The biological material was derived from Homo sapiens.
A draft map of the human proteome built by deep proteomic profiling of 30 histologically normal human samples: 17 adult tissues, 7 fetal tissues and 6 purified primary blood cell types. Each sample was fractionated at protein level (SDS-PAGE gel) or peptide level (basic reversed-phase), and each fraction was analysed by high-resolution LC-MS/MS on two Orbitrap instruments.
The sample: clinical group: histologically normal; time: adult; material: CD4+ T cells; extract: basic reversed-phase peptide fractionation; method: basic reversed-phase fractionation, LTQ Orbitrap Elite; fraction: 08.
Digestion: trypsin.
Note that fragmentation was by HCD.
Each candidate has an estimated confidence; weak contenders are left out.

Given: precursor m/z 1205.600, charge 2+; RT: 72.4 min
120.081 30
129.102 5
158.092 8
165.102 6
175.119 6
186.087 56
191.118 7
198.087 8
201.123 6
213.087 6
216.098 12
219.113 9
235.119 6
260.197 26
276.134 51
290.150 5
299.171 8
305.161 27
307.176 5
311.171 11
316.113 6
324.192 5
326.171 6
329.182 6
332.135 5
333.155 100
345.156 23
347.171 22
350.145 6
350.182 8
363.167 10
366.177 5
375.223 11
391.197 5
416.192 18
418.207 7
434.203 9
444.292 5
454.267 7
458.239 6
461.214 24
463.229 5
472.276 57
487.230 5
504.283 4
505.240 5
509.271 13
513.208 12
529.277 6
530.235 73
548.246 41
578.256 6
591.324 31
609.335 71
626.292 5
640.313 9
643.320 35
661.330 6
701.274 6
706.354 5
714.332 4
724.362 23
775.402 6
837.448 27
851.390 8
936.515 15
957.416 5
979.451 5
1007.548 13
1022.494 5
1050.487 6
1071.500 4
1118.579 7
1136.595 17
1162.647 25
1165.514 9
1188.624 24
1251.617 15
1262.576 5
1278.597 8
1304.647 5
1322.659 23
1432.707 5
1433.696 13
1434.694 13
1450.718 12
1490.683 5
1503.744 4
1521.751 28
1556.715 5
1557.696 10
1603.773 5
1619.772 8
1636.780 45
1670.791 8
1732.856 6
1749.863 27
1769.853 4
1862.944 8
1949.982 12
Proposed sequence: (+43.01)-AAFQSLLDAQADEAVLDHPDLK (prob. 99%)
Chemical formula: C105H164N28O37 | Intensity explained: 78% | Backbone bonds with an ion: 19 of 21 | Protein: COMM domain-containing protein 3 (COMMD3, Q9UBI1) | Precursor neutral mass: 2409.185 Da | Order not fixed by the main ion series: A1-A2, L21-K22
Assignments: [(120.081, "imm F"), (129.102, "y1-18"), (158.092, "a2"), (186.087, "b2"), (191.118, "AF-28 internal"), (198.087, "QS-18 internal"), (201.123, "SL internal"), (213.087, "PD internal"), (216.098, "QS internal"), (219.113, "AF internal"), (235.119, "HP internal"), (260.197, "y2"), (276.134, "FQ internal"), (305.161, "a3"), (311.171, "QSL-18 internal"), (316.113, "ADE internal"), (326.171, "PDL internal"), (329.182, "QSL internal"), (333.155, "b3"), (345.156, "FQS-18 internal"), (347.171, "AFQ internal"), (350.145, "DHP internal"), (363.167, "FQS internal"), (366.177, "LDH internal"), (375.223, "y3"), (434.203, "AFQS internal"), (454.267, "y4-18"), (461.214, "b4"), (463.229, "LDHP internal"), (472.276, "y4"), (530.235, "b5-18"), (548.246, "b5"), (591.324, "y5-18"), (609.335, "y5"), (643.320, "b6-18"), (661.330, "b6"), (706.354, "y6-18"), (724.362, "y6"), (837.448, "y7"), (936.515, "y8"), (1007.548, "y9"), (1071.500, "b10-17"), (1118.579, "y10-18"), (1136.595, "y10"), (1251.617, "y11"), (1304.647, "y12-18"), (1322.659, "y12"), (1432.707, "y13-18"), (1433.696, "y13-17"), (1434.694, "y13-17+i"), (1450.718, "y13"), (1503.744, "y14-18"), (1521.751, "y14"), (1556.715, "b15-17"), (1636.780, "y15"), (1749.863, "y16"), (1862.944, "y17"), (1949.982, "y18")]